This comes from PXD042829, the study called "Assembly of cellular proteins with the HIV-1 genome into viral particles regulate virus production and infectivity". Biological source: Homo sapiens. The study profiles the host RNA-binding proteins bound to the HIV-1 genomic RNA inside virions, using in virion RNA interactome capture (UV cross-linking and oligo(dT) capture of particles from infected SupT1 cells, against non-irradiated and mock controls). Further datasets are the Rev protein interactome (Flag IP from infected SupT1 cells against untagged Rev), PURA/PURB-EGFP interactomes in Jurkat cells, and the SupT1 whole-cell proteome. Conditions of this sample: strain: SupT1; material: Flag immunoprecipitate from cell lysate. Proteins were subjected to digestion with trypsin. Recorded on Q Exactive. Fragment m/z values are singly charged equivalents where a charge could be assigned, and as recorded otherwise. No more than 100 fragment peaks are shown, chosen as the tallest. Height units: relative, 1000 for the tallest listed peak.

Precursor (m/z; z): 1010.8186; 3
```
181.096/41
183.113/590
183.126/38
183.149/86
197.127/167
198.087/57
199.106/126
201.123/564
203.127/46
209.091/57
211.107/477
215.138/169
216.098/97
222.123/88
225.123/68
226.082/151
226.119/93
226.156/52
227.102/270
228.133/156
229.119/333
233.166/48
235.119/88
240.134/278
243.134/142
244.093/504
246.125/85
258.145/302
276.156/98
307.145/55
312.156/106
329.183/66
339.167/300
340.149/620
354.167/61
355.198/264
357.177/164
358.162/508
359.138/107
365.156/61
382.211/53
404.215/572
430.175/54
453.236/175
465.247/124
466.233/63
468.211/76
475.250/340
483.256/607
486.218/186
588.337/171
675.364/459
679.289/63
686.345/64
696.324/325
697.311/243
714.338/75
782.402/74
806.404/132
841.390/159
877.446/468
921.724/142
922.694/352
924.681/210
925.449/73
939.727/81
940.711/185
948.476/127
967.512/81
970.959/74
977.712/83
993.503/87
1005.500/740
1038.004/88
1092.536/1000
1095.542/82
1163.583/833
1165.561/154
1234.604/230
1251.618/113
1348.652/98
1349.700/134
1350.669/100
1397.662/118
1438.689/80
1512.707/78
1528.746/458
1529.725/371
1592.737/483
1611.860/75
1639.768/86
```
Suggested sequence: EVELNELEPEKQPM[+15.9949]NAASGAAMSLAGAEK
Confidence: 0.99
Other contenders: n/a
Modifications: oxidation on M14
Matched intensity: 73%
Protein match: Amino acid transporter heavy chain SLC3A2 (SLC3A2, P08195)
Taxon: Homo sapiens
Precursor neutral mass: 3029.434 Da
Stretches of unproven order: E1-V2, L4-E6, L7-E8, P9-Q12, P13-M14, G26-A27, E28-K29
Assignments: 1092.536 [y12]; 1163.583 [y13]; 1005.500 [y11]; 340.149 [b3-H2O]; 483.256 [int(PEKQ)]; 404.215 [y4]; 201.123 [a2]; 358.162 [b3]; 244.093 [int(NE)]; 1592.737 [y17]; 211.107 [b2-H2O]; 877.446 [y9]; 675.364 [y7]; 1528.746 [y17-CH4SO]; 475.250 [y5]; 229.119 [b2]; 696.324 [b6-H2O]; 258.145 [y2-H2O]; 339.167 [int(ELN-H2O)]; 227.102 [int(EP)]; 355.198 [int(PEK)]; 697.311 [b6-NH3]; 1234.604 [y14]; 486.218 [int(ELNE)]; 453.236 [b4-H2O]; 588.337 [y6]; 215.138 [int(EL-CO)]; 357.177 [int(ELN)]; 228.133 [int(LN)]; 226.082 [int(NE-H2O)]; 243.134 [int(EL)]; 806.404 [y8]; 948.476 [y10]; 199.106 [int(EP-CO)]; 359.138 [int(PM[+15.9949]N)]; 276.156 [y2]; 1348.652 [y15]; 216.098 [int(ASG)]; 226.119 [int(QP)]; 1038.004 [y21^2]; 1438.689 [b12]; 714.338 [b6]; 925.449 [b16-H2O^2]; 225.123 [int(EL-H2O)]; 329.183 [y3-H2O]; 466.233 [y10-NH3^2]; 198.087 [int(ASG-H2O)]; 209.091 [int(EP-H2O)]; 430.175 [int(PM[+15.9949]NA)]